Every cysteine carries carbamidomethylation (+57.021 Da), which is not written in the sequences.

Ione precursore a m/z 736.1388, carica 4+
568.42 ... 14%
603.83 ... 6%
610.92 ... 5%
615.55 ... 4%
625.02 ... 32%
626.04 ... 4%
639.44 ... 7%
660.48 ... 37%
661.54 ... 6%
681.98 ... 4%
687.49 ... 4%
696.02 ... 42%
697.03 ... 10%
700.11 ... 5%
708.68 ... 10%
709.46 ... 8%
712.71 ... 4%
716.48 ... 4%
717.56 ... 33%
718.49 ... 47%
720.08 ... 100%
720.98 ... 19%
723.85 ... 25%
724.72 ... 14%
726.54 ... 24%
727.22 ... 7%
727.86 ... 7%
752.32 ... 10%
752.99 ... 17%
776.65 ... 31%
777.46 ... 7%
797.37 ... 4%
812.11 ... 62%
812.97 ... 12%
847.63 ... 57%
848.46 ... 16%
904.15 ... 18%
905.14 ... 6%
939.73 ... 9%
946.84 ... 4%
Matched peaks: [(720.08, "y12++"), (776.65, "y13++ +I"), (812.11, "y14++ +A"), (847.63, "y15++ +A"), (904.15, "y16++ +I"), (939.73, "y17++ +A"), (568.42, "b10++"), (625.02, "b11++ +I"), (660.48, "b12++ +A"), (696.02, "b13++ +A"), (723.85, "b20+++"), (752.32, "b14++ or y20+++")]
Sequence: LRPAYSSECAIAAIPLRPDSPAW[Dioxidation]LVR
Reliability: very low, 30%
Measured neutral mass: 2940.526 Da

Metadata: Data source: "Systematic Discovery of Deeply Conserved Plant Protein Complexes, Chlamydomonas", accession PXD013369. Biological source: Chlamydomonas reinhardtii. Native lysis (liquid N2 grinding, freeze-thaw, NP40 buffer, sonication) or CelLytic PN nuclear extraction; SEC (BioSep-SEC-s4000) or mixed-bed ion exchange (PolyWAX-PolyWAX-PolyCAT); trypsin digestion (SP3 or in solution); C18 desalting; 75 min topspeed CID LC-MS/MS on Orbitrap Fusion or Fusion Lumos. Recorded for this sample: run type: fraction series; strain: UTEX 2337 (cell wall-less); material: whole cells; extract: nuclear extract (CelLytic PN kit); method: size exclusion fractionation (BioSep-SEC-s4000), Orbitrap Fusion; fraction: 14. Digest: trypsin. Fragments were measured at unit resolution, so match them within 0.5 m/z.